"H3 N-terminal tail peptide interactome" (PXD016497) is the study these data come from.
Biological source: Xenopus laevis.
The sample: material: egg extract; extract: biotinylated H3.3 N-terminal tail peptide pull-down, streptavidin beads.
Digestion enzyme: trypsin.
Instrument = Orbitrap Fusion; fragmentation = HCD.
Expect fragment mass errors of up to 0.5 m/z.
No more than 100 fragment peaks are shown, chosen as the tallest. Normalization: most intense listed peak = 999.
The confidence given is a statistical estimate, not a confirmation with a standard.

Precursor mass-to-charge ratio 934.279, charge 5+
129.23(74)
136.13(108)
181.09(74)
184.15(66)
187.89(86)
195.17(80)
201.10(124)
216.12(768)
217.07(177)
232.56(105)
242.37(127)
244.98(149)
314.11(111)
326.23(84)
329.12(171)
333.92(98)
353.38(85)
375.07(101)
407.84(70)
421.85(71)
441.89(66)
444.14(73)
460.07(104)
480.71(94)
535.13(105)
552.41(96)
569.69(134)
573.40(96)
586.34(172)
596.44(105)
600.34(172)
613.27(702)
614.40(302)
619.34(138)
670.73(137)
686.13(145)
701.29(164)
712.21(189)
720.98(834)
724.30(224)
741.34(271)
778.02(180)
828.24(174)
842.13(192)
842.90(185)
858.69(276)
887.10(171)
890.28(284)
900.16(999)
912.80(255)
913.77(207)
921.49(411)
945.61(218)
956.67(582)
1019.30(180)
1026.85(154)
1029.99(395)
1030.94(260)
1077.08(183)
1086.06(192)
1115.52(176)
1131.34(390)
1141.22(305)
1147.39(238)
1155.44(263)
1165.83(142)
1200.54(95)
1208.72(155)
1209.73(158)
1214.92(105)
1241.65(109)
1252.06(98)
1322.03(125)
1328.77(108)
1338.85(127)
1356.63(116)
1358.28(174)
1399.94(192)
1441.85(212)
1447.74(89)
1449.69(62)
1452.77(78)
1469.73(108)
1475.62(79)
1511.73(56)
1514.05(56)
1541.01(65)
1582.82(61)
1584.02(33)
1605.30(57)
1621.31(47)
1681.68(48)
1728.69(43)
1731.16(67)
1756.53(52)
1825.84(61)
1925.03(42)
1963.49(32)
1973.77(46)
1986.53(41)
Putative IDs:
  TNIPFLQNVLNNNQFLHGTVDTQFIDENPDLFNLKPVQNR [0.90]
Backbone bonds with an ion: 13 of 39 | Taxon: Xenopus laevis | Measured neutral mass: 4666.359 Da | Order taken from the database: T1-N2, P4-F5, L6-Q7, N8-T19, V20-Q23, D26-E27, P29-L31, F32-L34, P36-R40
Assignments: {"613.27": "y5", "741.34": "y6", "1115.52": "y9", "720.98": "y12^2+", "778.02": "y13^2+", "900.16": "y15^2+", "956.67": "y16^2+", "1029.99": "y17^2+", "1252.06": "y21^2+", "216.12": "b2", "329.12": "b3", "573.40": "b5", "407.84": "b7^2+", "724.30": "y6-17", "1605.30": "b28-18^2+", "1582.82": "a14", "614.40": "y5 M+1"}